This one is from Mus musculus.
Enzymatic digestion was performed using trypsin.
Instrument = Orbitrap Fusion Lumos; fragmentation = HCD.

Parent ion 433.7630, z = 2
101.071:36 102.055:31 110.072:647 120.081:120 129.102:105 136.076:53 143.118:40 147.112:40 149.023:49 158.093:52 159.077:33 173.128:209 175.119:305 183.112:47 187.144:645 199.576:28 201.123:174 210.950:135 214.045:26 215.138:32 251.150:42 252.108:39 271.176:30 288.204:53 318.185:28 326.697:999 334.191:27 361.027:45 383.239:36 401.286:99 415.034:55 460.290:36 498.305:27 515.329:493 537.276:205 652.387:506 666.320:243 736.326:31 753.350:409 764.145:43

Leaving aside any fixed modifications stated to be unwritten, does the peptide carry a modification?
No, none.

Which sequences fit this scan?
* TLHNLLR 99%

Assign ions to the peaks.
{"y5++": 326.697, "imm H": 110.072, "a2": 187.144, "y5": 652.387, "y4": 515.329, "y1": 175.119, "y3": 401.286, "y2": 288.204, "y1-NH3": 158.093, "LH internal": 251.150, "HN internal": 252.108, "y6++": 383.239, "b2": 215.138, "y2-NH3": 271.176, "y5-NH3++": 318.185, "y4-NH3": 498.305}